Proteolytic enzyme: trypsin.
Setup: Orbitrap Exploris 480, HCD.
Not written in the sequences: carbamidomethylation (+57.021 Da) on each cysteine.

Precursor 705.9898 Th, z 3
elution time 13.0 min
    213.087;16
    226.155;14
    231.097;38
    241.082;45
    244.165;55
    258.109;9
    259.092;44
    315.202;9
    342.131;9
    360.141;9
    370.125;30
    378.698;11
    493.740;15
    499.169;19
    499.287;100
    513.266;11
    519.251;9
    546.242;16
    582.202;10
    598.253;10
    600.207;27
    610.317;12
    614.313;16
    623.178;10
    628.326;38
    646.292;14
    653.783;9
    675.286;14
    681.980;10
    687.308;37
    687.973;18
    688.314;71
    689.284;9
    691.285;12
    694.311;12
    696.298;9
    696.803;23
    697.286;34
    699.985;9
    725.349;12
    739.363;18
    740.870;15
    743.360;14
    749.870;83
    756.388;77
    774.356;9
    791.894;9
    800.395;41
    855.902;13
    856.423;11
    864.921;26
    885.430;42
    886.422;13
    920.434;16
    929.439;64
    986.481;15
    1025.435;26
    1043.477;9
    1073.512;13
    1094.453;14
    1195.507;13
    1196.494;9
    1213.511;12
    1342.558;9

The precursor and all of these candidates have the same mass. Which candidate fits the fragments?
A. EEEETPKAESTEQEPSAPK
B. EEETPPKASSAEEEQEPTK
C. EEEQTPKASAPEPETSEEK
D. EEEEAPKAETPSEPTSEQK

Best fit: A
The matched b and y ions number 15 for A, 3 for B, 3 for C and 4 for D.

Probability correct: 99%
What each peak is: y2 = 244.17; y3 = 315.20; y5 = 499.29; y6 = 628.33; y7 = 756.39; y7++ = 378.70; y8 = 885.43; y9 = 986.48; y9++ = 493.74; y10 = 1073.51; y14++ = 749.87; y15++ = 800.40; y16++ = 864.92; y17++ = 929.44; b2 = 259.09; y2-H2O = 226.16; y6-H2O = 610.32; y7-NH3 = 739.36; y14-H2O++ = 740.87; y16-H2O++ = 855.90; y17-H2O++ = 920.43; b2-H2O = 241.08; b3-H2O = 370.13; b4-H2O = 499.17; b5-H2O = 600.21; b9-H2O = 1025.44; b11-H2O = 1213.51; b12-H2O = 1342.56; a2 = 231.10; a3 = 360.14; p-H2O+++ = 699.99; internal-EQ = 258.11; internal-PKAES = 513.27; internal-PKAEST = 614.31